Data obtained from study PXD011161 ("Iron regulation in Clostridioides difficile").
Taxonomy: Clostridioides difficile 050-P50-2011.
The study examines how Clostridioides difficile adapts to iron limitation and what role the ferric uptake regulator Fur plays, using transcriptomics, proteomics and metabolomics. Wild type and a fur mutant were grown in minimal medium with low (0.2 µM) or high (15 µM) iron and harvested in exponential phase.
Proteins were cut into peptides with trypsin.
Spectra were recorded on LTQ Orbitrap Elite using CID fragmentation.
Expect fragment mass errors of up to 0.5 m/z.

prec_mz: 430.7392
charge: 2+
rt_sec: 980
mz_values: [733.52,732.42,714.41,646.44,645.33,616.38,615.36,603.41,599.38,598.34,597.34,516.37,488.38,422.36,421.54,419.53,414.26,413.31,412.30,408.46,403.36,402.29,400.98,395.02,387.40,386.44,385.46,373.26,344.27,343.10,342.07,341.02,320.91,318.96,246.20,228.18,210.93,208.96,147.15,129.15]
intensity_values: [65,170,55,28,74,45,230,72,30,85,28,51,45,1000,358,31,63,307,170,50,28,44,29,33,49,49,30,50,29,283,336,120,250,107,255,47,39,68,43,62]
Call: KEDLEVK (0.98)
Modifications: none | Formula: C37H65N9O14 | Calculated mass: 859.4651 Da | Bonds covered: 5 of 6 | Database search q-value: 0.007 | Protein match: Large ribosomal subunit protein uL16 (rplP, Q18CG4) | Organism: Clostridioides difficile | Residues the ladder does not order: L4-E5
Peak labels: [(129.15, "y1-H2O"), (147.15, "y1"), (228.18, "y2-H2O"), (246.20, "y2"), (373.26, "b3"), (421.54, "precursor-H2O^2"), (488.38, "y4"), (597.34, "b5-H2O"), (598.34, "b5-NH3"), (599.38, "b5-NH3 iso1"), (603.41, "y5"), (615.36, "b5"), (616.38, "b5 iso1"), (732.42, "y6"), (733.52, "y6 iso1")]